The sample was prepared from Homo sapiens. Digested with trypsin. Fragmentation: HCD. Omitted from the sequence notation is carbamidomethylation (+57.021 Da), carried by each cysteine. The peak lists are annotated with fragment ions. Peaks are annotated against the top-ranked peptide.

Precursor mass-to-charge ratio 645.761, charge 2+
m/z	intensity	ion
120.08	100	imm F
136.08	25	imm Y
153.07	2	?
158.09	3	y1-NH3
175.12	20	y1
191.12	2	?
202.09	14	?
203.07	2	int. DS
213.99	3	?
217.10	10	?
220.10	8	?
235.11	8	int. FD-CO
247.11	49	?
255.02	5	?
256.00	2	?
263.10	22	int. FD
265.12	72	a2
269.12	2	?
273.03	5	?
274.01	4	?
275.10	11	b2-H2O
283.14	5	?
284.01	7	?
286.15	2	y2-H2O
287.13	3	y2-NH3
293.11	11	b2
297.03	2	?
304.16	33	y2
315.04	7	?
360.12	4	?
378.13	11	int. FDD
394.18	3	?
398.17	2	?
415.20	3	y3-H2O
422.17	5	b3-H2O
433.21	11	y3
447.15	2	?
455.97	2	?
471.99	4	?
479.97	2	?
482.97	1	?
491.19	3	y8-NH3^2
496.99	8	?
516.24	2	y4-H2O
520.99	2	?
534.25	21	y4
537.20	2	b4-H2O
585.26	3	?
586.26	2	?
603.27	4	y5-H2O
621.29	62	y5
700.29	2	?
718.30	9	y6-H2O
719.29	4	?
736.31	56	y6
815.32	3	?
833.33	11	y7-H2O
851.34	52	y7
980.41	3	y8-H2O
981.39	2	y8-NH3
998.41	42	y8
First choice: EYFDDSTEER (confidence 99%)
Formula: C54H75N13O24
Matched intensity: 78%
Bond coverage: 8 of 9
Observed mass: 1289.507 Da
Order not fixed by the main ion series: E1-Y2